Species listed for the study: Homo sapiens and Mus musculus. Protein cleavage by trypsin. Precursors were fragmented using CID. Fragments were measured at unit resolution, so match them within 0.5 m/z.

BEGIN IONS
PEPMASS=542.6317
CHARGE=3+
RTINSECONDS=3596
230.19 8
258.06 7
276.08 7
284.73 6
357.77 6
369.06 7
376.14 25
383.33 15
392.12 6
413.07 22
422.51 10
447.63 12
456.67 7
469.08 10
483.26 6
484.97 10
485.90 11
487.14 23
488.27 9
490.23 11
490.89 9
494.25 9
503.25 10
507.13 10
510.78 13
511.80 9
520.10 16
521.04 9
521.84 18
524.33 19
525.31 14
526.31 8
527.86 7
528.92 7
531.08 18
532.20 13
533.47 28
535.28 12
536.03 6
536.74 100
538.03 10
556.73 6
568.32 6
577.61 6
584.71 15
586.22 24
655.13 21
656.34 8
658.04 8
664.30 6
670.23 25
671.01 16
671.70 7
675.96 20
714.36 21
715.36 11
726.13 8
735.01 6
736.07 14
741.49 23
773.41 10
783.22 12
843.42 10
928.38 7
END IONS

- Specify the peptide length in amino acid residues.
  12 residues long.

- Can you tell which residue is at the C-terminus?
  Arginine (R).

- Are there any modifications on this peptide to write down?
  Reportable modification: yes; a TMT 6/10/11-plex tag on the N-terminus.

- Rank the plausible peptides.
  - (tmt)-GLSVQEQLEHTR | very strong

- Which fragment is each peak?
  y2-H2O 258.06, y2 276.08, y6++ 392.12, y3 413.07, y7++ 456.67, b3 487.14, b3 M+1 488.27, prec-H2O+++ 536.74, b4-H2O 568.32, b4 586.22, y5 655.13, y11++ 670.23, b10++ 675.96, b5 714.36, b5 M+1 715.36, y6 783.22, b6 843.42

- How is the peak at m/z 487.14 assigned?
  m/z 487.14 is due to b3, that is, the first 3 residues (GLS), charge 1+.

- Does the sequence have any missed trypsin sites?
  None.

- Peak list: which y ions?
  y2, y3, y5, y6, y7 and y11.

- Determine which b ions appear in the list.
  b3, b4, b5, b6 and b10.